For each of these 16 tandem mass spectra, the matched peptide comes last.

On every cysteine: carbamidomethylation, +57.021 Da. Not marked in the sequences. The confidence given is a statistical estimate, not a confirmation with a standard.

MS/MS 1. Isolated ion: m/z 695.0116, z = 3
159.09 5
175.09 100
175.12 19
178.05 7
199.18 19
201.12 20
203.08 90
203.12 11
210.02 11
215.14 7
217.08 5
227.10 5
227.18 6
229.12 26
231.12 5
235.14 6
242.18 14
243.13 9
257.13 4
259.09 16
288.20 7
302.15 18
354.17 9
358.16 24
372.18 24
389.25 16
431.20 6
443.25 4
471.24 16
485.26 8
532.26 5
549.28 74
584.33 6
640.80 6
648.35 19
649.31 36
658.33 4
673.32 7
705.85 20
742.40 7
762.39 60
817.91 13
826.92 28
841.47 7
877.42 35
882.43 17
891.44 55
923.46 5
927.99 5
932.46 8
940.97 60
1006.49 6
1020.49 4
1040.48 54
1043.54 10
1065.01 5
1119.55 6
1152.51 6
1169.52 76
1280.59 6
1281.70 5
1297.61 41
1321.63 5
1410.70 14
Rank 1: AMVEELLKEYDNVCTLR
Match confidence: almost certain
Alternative assignments: none in contention
Modifications: only the fixed ones | Formula: C89H147N23O30S2 | Bonds covered: 15 of 16 | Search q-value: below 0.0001 | Species: Arabidopsis thaliana | Precursor neutral mass: 2082.013 Da
Peak annotations:
| m/z | ion |
|---|---|
| 175.09 | a2+ |
| 175.12 | y1+ |
| 199.18 | internal LL-CO |
| 201.12 | internal VE-CO |
| 203.08 | b2+ |
| 203.12 | internal MV-CO |
| 215.14 | internal TL |
| 227.18 | internal LL |
| 229.12 | internal VE |
| 231.12 | internal MV |
| 242.18 | internal LK |
| 243.13 | internal EL |
| 259.09 | internal EE |
| 288.20 | y2+ |
| 302.15 | b3+ |
| 354.17 | internal EEL-H2O |
| 358.16 | internal VEE |
| 372.18 | internal EEL |
| 389.25 | y3+ |
| 431.20 | b4+ |
| 471.24 | internal VEEL |
| 485.26 | internal EELL |
| 532.26 | y4-NH3+ |
| 549.28 | y4+ |
| 640.80 | y10-NH3++ |
| 648.35 | y5+ |
| 649.31 | y10++ |
| 673.32 | b6+ |
| 705.85 | y11++ |
| 762.39 | y6+ |
| 817.91 | y13-H2O++ |
| 826.92 | y13++ |
| 877.42 | y7+ |
| 882.43 | y14-H2O++ |
| 891.44 | y14++ |
| 932.46 | y15-NH3++ |
| 940.97 | y15++ |
| 1006.49 | y16++ |
| 1040.48 | y8+ |
| 1043.54 | b9+ |
| 1152.51 | y9-NH3+ |
| 1169.52 | y9+ |
| 1280.59 | y10-NH3+ |
| 1297.61 | y10+ |
| 1321.63 | b11+ |
| 1410.70 | y11+ |

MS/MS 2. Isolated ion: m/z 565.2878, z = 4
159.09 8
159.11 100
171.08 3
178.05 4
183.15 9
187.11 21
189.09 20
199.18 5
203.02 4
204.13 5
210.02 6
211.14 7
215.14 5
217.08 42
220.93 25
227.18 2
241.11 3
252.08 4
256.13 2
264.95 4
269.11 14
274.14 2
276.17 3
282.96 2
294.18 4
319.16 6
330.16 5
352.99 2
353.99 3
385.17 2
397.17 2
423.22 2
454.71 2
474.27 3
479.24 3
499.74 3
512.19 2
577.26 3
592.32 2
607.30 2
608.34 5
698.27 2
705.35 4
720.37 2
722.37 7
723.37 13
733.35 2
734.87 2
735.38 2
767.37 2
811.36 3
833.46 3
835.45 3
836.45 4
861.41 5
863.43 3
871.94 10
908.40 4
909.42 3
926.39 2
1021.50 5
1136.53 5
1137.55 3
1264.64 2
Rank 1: SVSELPIMHQDWLNGKEFK
Match confidence: highly likely
Alternative assignments: none in contention
Modifications: none | Formula: C102H156N26O30S | Bonds covered: 8 of 18 | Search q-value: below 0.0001 | Precursor neutral mass: 2257.122 Da
Peak annotations:
| m/z | ion |
|---|---|
| 159.09 | Imm-W |
| 159.11 | a2+ |
| 187.11 | b2+ |
| 256.13 | b3-H2O+ |
| 274.14 | b3+ |
| 276.17 | y2-H2O+ |
| 294.18 | y2+ |
| 330.16 | internal SEL |
| 385.17 | b4-H2O+ |
| 397.17 | internal MHQ |
| 423.22 | y3+ |
| 479.24 | internal PIMH |
| 512.19 | internal MHQD |
| 607.30 | internal PIMHQ |
| 608.34 | y5+ |
| 705.35 | y6-NH3+ |
| 722.37 | y6+ |
| 863.43 | y14-NH3++ |
| 871.94 | y14++ |
| 1264.64 | y10+ |

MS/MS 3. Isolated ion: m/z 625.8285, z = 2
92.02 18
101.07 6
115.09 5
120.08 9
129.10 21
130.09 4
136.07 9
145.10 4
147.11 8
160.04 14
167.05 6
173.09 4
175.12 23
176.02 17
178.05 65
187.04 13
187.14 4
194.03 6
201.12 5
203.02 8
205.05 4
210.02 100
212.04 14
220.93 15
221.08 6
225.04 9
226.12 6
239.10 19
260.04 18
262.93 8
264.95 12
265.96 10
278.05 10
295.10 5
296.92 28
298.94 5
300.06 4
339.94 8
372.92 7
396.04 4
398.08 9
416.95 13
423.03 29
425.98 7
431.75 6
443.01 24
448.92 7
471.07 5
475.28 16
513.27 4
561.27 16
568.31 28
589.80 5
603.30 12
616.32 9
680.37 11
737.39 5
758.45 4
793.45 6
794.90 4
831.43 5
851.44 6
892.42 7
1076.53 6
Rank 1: DADRLSYALAR
Match confidence: highly likely
Alternative assignments: none in contention
Modifications: none | Formula: C53H87N17O18 | Bonds covered: 6 of 10 | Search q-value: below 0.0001 | Precursor neutral mass: 1249.642 Da
Peak annotations:
| m/z | ion |
|---|---|
| 136.07 | Imm-Y |
| 175.12 | y1+ |
| 475.28 | y8++ |
| 568.31 | y10++ |
| 680.37 | y6+ |
| 793.45 | y7+ |
| 892.42 | b8+ |
| 1076.53 | b10+ |

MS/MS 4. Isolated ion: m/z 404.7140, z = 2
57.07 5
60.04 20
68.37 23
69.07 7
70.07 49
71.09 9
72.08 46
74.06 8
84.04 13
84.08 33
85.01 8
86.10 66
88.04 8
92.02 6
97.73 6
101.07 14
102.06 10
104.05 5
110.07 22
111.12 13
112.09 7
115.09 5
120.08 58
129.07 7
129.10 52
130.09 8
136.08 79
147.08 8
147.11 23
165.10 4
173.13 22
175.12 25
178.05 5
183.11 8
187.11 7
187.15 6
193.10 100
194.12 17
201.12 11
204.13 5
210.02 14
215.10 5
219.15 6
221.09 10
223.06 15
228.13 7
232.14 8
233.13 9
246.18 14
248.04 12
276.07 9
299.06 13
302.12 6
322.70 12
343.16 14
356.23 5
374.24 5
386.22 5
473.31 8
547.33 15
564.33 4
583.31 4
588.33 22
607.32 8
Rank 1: GYDVQVK
Match confidence: almost certain
Alternative assignments: none in contention
Modifications: none | Formula: C36H57N9O12 | Bonds covered: 5 of 6 | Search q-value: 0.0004 | Precursor neutral mass: 807.413 Da
Peak annotations:
| m/z | ion |
|---|---|
| 72.08 | Imm-V |
| 84.04 | Imm-Q-NH3 |
| 84.08 | Imm-K-NH3 |
| 88.04 | Imm-D |
| 101.07 | Imm-Q |
| 129.10 | y1-H2O+ |
| 130.09 | y1-NH3+ |
| 136.08 | Imm-Y |
| 147.11 | y1+ |
| 193.10 | a2+ |
| 221.09 | b2+ |
| 246.18 | y2+ |
| 343.16 | internal DVQ |
| 356.23 | y3-H2O+ |
| 374.24 | y3+ |
| 473.31 | y4+ |
| 588.33 | y5+ |

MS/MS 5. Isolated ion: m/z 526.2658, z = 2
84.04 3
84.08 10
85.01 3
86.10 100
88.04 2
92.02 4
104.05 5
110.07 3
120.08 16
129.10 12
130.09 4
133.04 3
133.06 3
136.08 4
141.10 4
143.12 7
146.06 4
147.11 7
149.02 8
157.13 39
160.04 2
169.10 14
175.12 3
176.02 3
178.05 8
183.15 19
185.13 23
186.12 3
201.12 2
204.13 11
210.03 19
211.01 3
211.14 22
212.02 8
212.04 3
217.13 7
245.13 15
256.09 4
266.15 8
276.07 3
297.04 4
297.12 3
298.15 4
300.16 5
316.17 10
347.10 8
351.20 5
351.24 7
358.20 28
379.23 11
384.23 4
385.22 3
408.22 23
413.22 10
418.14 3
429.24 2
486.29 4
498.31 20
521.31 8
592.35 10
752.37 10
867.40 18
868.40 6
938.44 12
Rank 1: LADCAIGFGK
Match confidence: almost certain
Alternative assignments: none in contention
Modifications: only the fixed ones | Formula: C46H74N12O14S | Bonds covered: 9 of 9 | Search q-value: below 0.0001 | Precursor neutral mass: 1050.517 Da
Peak annotations:
| m/z | ion |
|---|---|
| 84.08 | Imm-K-NH3 |
| 86.10 | Imm-L/I |
| 88.04 | Imm-D |
| 120.08 | Imm-F |
| 129.10 | y1-H2O+ |
| 130.09 | y1-NH3+ |
| 133.04 | Imm-C(cam) |
| 147.11 | y1+ |
| 157.13 | a2+ |
| 185.13 | b2+ |
| 186.12 | y2-H2O+ |
| 204.13 | y2+ |
| 276.07 | internal DC |
| 300.16 | b3+ |
| 347.10 | internal ADC |
| 351.20 | y3+ |
| 408.22 | y4+ |
| 418.14 | internal ADCA |
| 521.31 | y5+ |
| 592.35 | y6+ |
| 752.37 | y7+ |
| 867.40 | y8+ |
| 938.44 | y9+ |

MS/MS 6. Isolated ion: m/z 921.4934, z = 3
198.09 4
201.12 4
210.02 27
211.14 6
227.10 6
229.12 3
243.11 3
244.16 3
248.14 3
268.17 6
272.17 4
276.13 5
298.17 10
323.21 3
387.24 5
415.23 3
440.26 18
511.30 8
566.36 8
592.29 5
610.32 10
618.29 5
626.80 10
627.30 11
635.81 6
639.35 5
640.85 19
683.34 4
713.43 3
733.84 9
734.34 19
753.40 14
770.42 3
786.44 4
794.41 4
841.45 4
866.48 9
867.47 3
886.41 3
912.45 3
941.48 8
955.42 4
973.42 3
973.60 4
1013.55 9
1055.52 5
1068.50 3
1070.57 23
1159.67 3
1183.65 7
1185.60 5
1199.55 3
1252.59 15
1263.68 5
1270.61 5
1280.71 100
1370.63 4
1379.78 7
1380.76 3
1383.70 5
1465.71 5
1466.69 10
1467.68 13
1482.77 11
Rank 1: SPIPNTPSFNQSLVPLGFLNQAPAPR
Match confidence: almost certain
Alternative assignments: none in contention
Modifications: none | Formula: C126H196N34O36 | Bonds covered: 17 of 25 | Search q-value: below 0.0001 | Precursor neutral mass: 2761.458 Da
Peak annotations:
| m/z | ion |
|---|---|
| 201.12 | internal SL |
| 211.14 | internal PI |
| 243.11 | internal NQ |
| 268.17 | internal PLG |
| 272.17 | y2+ |
| 298.17 | b3+ |
| 415.23 | internal PLGF |
| 440.26 | y4+ |
| 511.30 | y5+ |
| 610.32 | b6+ |
| 639.35 | y6+ |
| 640.85 | y12++ |
| 753.40 | y7+ |
| 794.41 | b8+ |
| 866.48 | y8+ |
| 941.48 | b9+ |
| 1013.55 | y9+ |
| 1055.52 | b10+ |
| 1070.57 | y10+ |
| 1183.65 | y11+ |
| 1252.59 | b12-H2O+ |
| 1263.68 | y12-NH3+ |
| 1270.61 | b12+ |
| 1280.71 | y12+ |
| 1379.78 | y13+ |
| 1383.70 | b13+ |
| 1465.71 | b14-NH3+ |
| 1482.77 | b14+ |

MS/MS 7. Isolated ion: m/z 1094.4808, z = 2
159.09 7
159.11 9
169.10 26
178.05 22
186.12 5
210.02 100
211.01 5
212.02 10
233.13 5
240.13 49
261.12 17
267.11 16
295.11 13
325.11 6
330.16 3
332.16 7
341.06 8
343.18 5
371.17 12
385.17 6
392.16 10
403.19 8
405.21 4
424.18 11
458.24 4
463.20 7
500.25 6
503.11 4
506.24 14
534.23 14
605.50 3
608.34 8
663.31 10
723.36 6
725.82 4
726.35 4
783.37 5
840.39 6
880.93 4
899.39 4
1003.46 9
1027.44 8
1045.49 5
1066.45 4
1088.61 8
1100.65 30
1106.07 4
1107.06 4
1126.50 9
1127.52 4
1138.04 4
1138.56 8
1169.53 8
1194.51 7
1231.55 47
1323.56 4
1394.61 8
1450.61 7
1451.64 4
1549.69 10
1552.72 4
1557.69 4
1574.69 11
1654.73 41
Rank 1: MYPAAPYYPMYGGHQQQVS
Match confidence: almost certain
Alternative assignments: none in contention
Modifications: none | Formula: C100H138N24O28S2 | Bonds covered: 11 of 18 | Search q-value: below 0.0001 | Precursor neutral mass: 2186.947 Da
Peak annotations:
| m/z | ion |
|---|---|
| 240.13 | internal PAA |
| 267.11 | a2+ |
| 295.11 | b2+ |
| 332.16 | internal YPA |
| 392.16 | b3+ |
| 403.19 | internal YPAA |
| 424.18 | internal PYY |
| 463.20 | b4+ |
| 500.25 | internal PAAPY |
| 506.24 | a5+ |
| 534.23 | b5+ |
| 663.31 | internal PAAPYY |
| 726.35 | y6+ |
| 783.37 | y7+ |
| 840.39 | y8+ |
| 1003.46 | y9+ |
| 1231.55 | y11+ |
| 1394.61 | y12+ |
| 1557.69 | y13+ |
| 1654.73 | y14+ |

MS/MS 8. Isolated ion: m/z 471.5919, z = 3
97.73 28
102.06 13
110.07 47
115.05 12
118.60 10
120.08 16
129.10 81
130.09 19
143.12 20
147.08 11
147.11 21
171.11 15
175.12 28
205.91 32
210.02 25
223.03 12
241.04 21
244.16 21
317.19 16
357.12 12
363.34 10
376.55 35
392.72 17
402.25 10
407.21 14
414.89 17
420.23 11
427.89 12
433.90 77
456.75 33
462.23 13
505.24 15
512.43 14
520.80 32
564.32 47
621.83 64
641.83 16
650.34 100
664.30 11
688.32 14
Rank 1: LGDSKQPVRDAAR
Match confidence: almost certain
Alternative assignments: none in contention
Modifications: none | Formula: C58H101N21O20 | Bonds covered: 8 of 12 | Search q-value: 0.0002 | Precursor neutral mass: 1411.754 Da
Peak annotations:
| m/z | ion |
|---|---|
| 143.12 | a2+ |
| 171.11 | b2+ |
| 175.12 | y1+ |
| 317.19 | y3+ |
| 376.55 | y10+++ |
| 392.72 | y7++ |
| 414.89 | y11+++ |
| 433.90 | y12+++ |
| 456.75 | y8++ |
| 520.80 | y9++ |
| 564.32 | y10++ |
| 621.83 | y11++ |
| 641.83 | y12-NH3++ |
| 650.34 | y12++ |

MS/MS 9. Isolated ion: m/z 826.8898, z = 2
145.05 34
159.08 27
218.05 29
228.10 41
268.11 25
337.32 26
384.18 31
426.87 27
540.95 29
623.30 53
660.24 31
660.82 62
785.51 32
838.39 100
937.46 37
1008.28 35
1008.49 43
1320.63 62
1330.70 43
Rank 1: SASSPSQAVSQSSSQSK
Match confidence: highly likely
Alternative assignments: none in contention
Modifications: none | Formula: C64H109N21O30 | Bonds covered: 6 of 16 | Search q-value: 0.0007 | Precursor neutral mass: 1651.765 Da
Peak annotations:
| m/z | ion |
|---|---|
| 159.08 | b2+ |
| 228.10 | b3-H2O+ |
| 623.30 | y6+ |
| 660.82 | y13++ |
| 838.39 | y8+ |
| 937.46 | y9+ |
| 1008.49 | y10+ |
| 1320.63 | y13+ |

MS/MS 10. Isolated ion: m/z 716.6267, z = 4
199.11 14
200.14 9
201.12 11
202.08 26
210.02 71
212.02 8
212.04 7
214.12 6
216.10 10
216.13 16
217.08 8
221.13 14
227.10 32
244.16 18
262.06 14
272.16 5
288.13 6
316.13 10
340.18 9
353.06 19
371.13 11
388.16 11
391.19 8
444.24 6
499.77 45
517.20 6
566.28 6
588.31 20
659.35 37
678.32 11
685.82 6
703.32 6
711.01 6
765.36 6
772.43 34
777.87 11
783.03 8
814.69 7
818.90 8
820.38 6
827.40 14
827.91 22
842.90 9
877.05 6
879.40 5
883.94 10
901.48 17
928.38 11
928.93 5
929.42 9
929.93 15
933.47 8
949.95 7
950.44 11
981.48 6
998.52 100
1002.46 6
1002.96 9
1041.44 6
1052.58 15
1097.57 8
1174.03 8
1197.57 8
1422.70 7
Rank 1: EVSKPLDNENAKDNVLVPEIANEVAR
Match confidence: highly likely
Alternative assignments: none in contention
Modifications: none | Formula: C122H203N35O44 | Bonds covered: 10 of 25 | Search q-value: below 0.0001 | Precursor neutral mass: 2862.478 Da
Peak annotations:
| m/z | ion |
|---|---|
| 201.12 | a2+ |
| 214.12 | b4-NH3++ |
| 340.18 | internal PEI |
| 444.24 | b4+ |
| 499.77 | y9++ |
| 588.31 | y5+ |
| 659.35 | y6+ |
| 772.43 | y7+ |
| 777.87 | b14++ |
| 818.90 | b15-NH3++ |
| 827.40 | b15++ |
| 827.91 | b15++ M+1 |
| 883.94 | b16++ |
| 901.48 | y8+ |
| 933.47 | b17++ |
| 981.48 | y9-NH3+ |
| 998.52 | y9+ |
| 1097.57 | y10+ |
| 1197.57 | b11+ |
| 1422.70 | b13-H2O+ |

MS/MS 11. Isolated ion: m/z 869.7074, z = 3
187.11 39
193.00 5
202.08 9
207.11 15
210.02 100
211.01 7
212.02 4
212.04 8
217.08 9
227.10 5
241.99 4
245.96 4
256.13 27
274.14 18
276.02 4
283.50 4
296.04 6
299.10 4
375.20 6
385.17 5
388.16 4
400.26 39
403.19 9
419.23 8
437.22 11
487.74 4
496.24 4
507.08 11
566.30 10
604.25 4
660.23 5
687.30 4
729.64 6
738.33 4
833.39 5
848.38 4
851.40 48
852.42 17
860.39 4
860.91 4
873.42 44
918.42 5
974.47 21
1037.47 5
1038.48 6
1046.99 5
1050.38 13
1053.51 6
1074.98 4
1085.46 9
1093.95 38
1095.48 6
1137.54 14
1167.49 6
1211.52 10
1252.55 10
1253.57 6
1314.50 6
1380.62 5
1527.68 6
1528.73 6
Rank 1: SVSFPECGSEFQDYTPCTDPKR
Match confidence: highly likely
Alternative assignments: none in contention
Modifications: only the fixed ones | Formula: C111H163N29O40S2 | Bonds covered: 10 of 21 | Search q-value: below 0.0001 | Precursor neutral mass: 2606.100 Da
Peak annotations:
| m/z | ion |
|---|---|
| 187.11 | b2+ |
| 217.08 | internal SE |
| 227.10 | internal PE |
| 256.13 | b3-H2O+ |
| 274.14 | b3+ |
| 400.26 | y3+ |
| 437.22 | y7++ |
| 487.74 | y8++ |
| 660.23 | internal PECGSE |
| 873.42 | y7+ |
| 974.47 | y8+ |
| 1093.95 | y18++ |
| 1137.54 | y9+ |
| 1167.49 | y19++ |
| 1252.55 | y10+ |
| 1380.62 | y11+ |
| 1527.68 | y12+ |

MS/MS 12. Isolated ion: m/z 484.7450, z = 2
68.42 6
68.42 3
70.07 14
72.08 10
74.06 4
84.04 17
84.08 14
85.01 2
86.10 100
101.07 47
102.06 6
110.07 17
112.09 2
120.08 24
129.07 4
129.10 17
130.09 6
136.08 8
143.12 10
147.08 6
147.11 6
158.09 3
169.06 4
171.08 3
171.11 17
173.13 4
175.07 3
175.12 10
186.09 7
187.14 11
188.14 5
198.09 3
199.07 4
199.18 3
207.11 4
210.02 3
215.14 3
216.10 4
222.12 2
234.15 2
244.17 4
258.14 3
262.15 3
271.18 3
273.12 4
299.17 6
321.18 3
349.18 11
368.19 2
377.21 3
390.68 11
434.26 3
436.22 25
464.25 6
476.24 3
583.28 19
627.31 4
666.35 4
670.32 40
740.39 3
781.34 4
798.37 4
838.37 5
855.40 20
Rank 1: LGQSFSSSR
Match confidence: almost certain
Alternative assignments: none in contention
Modifications: none | Formula: C40H65N13O15 | Bonds covered: 8 of 8 | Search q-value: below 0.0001 | Precursor neutral mass: 967.475 Da
Peak annotations:
| m/z | ion |
|---|---|
| 84.04 | Imm-Q-NH3 |
| 86.10 | Imm-L/I |
| 101.07 | Imm-Q |
| 112.09 | Imm-R-NH3 |
| 120.08 | Imm-F |
| 143.12 | a2+ |
| 147.08 | internal SS-CO |
| 158.09 | y1-NH3+ |
| 171.11 | b2+ |
| 175.07 | internal SS |
| 175.12 | y1+ |
| 186.09 | internal GQ |
| 198.09 | internal QS-H2O |
| 216.10 | internal QS |
| 262.15 | y2+ |
| 271.18 | a3+ |
| 273.12 | internal GQS |
| 299.17 | b3+ |
| 349.18 | y3+ |
| 368.19 | b4-H2O+ |
| 390.68 | y7-H2O++ |
| 436.22 | y4+ |
| 583.28 | y5+ |
| 670.32 | y6+ |
| 781.34 | y7-NH3+ |
| 798.37 | y7+ |
| 838.37 | y8-NH3+ |
| 855.40 | y8+ |

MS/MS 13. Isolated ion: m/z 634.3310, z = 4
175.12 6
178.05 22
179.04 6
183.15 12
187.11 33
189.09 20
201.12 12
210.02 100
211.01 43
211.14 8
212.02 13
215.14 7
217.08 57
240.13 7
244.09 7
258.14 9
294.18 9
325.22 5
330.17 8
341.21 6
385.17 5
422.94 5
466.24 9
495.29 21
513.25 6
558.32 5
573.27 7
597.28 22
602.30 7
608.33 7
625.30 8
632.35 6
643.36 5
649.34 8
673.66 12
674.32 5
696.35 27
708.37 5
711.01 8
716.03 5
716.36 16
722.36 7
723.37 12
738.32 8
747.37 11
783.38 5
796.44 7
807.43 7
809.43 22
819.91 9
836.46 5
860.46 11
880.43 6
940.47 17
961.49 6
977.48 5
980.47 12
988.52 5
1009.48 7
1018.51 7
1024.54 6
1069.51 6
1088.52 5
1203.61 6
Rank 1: GLSIQNESKFNLSQQIDHPGPPK
Match confidence: highly likely
Alternative assignments: none in contention
Modifications: none | Formula: C111H176N32O36 | Bonds covered: 10 of 22 | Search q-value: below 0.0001 | Precursor neutral mass: 2533.295 Da
Peak annotations:
| m/z | ion |
|---|---|
| 240.13 | b3-H2O+ |
| 258.14 | b3+ |
| 341.21 | y3+ |
| 495.29 | y5+ |
| 602.30 | y11++ |
| 632.35 | y6+ |
| 747.37 | y7+ |
| 860.46 | y8+ |
| 940.47 | b9-NH3+ |
| 961.49 | y17++ |
| 988.52 | y9+ |
| 1018.51 | y18++ |
| 1088.52 | b20-H2O++ |
| 1203.61 | y11+ |

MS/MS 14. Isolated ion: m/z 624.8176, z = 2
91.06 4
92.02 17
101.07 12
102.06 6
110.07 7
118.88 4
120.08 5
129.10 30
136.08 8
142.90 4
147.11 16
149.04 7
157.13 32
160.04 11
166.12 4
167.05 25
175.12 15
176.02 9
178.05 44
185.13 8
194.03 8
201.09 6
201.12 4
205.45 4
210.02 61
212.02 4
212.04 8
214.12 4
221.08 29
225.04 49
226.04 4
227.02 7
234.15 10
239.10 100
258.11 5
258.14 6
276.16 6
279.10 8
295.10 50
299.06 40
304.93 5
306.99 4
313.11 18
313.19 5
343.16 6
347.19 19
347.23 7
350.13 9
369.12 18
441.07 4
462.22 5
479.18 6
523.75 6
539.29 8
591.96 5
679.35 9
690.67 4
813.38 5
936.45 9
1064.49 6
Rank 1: AIQEQNSMLSK
Match confidence: highly likely
Alternative assignments: none in contention
Modifications: none | Formula: C51H89N15O19S | Bonds covered: 6 of 10 | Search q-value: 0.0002 | Species: Arabidopsis thaliana | Precursor neutral mass: 1247.621 Da
Peak annotations:
| m/z | ion |
|---|---|
| 101.07 | Imm-Q |
| 102.06 | Imm-E |
| 129.10 | y1-H2O+ |
| 147.11 | y1+ |
| 157.13 | a2+ |
| 185.13 | b2+ |
| 234.15 | y2+ |
| 313.19 | b3+ |
| 347.23 | y3+ |
| 523.75 | y9-H2O++ |
| 679.35 | y6+ |
| 936.45 | y8+ |

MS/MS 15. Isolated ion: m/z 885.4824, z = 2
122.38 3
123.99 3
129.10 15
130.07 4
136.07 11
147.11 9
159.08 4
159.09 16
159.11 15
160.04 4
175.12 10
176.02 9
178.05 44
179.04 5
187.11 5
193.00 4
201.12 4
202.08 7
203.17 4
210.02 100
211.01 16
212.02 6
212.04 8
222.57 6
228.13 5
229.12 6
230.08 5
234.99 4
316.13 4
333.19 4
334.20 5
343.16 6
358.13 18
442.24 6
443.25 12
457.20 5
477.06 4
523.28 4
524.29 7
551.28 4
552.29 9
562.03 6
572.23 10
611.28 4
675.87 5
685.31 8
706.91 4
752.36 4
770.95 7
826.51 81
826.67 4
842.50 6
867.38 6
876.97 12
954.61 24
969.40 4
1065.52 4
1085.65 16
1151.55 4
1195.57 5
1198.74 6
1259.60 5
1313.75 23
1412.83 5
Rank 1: NDQVDLMKPGATVILR
Match confidence: almost certain
Alternative assignments: none in contention
Modifications: none | Formula: C76H132N22O24S | Bonds covered: 8 of 15 | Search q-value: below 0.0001 | Species: Arabidopsis thaliana | Precursor neutral mass: 1768.950 Da
Peak annotations:
| m/z | ion |
|---|---|
| 175.12 | y1+ |
| 202.08 | a2+ |
| 230.08 | b2+ |
| 343.16 | internal DQV |
| 358.13 | b3+ |
| 457.20 | b4+ |
| 572.23 | b5+ |
| 685.31 | b6+ |
| 706.91 | y13++ |
| 770.95 | y14++ |
| 826.51 | y8+ |
| 876.97 | precursor-NH3++ |
| 954.61 | y9+ |
| 1085.65 | y10+ |
| 1151.55 | b11-H2O+ |
| 1198.74 | y11+ |
| 1313.75 | y12+ |
| 1412.83 | y13+ |

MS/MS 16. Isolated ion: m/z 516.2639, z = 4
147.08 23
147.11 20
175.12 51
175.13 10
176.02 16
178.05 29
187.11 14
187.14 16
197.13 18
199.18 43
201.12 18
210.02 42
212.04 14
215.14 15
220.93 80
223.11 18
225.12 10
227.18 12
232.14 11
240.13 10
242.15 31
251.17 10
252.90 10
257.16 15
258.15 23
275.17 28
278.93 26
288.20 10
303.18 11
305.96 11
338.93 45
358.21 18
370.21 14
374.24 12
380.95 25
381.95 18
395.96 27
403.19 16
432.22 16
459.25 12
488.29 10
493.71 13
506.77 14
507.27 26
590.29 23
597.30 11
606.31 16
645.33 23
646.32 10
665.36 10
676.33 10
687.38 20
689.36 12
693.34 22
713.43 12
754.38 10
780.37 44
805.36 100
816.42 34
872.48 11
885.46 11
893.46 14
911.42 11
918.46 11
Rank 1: LQQLKDEQGELSSSDEKK
Match confidence: highly likely
Alternative assignments: none in contention
Modifications: none | Formula: C85H144N24O35 | Bonds covered: 7 of 17 | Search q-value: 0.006 | Species: Arabidopsis thaliana | Precursor neutral mass: 2061.026 Da
Peak annotations:
| m/z | ion |
|---|---|
| 147.11 | y1+ |
| 225.12 | b2-NH3+ |
| 242.15 | b2+ |
| 370.21 | b3+ |
| 606.31 | y5+ |
| 693.34 | y6+ |
| 780.37 | y7+ |
| 893.46 | y8+ |

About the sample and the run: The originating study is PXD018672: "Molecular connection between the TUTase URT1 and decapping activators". Sample from Arabidopsis thaliana. The proteins were cleaved with trypsin.